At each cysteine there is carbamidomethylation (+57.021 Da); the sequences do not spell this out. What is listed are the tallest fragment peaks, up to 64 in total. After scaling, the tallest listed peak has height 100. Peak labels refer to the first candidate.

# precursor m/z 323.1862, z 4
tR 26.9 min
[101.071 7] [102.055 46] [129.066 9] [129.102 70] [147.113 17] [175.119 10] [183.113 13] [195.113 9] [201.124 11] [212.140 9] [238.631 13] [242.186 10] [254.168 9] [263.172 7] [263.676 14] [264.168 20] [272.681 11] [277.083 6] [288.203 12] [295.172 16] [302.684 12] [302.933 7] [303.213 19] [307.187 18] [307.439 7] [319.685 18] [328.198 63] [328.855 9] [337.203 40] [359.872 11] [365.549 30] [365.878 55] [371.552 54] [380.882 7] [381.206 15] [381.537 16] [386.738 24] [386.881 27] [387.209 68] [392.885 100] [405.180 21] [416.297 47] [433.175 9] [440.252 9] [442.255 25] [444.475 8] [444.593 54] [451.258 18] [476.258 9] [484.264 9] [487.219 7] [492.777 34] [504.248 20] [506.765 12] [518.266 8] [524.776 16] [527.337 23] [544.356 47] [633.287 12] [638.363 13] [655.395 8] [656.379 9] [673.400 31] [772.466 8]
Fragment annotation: y1 +K 147.113; y2 +R 303.213; y3 +L 416.297; y4 +Q 544.356; y4^2 272.681; y5 +E 673.400; y5^2 337.203; y6 +V 772.466; y6^2 386.738; y7^2 +E 451.258; y8^2 +M(ox) 524.776; y9^3 +K 392.885; b2 +LK 242.186; b3^2 +M(ox) 195.113; b4 +E 518.266; y1-H2O 129.102; y4-NH3^2 264.168; y5-H2O 655.395; y5-NH3 656.379; y5-H2O^2 328.198; y7-H2O^2 442.255; y8-CH4SO^2 492.777; prec-CH4SO^4 307.187; int(M(ox)E) 277.083; int(KM(ox)E) 405.180; int(KM(ox)EV) 504.248; immonium Q 101.071; immonium E 102.055; prec-CH4SO^4 iso1 307.439
Leading candidate: LKM(ox)EVEQLRK
Estimated confidence: 0.99
Formula: C55H100N16O17S | Calculated monoisotopic mass: 1288.7173 Da | Error: -1.2 ppm | Matched intensity: 55% | Protein: Guanine nucleotide-binding protein G(I)/G(S)/G(O) subunit gamma-11 (GNG11, P61952) | Protein positions: 15-24 | Species: Homo sapiens | Measured neutral mass: 1288.716 Da | Order taken from the database: none

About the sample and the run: Material from Homo sapiens was analysed. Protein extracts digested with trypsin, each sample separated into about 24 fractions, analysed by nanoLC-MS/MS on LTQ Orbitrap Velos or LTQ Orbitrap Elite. Proteins were proteolysed with trypsin. MS/MS fragmentation: HCD.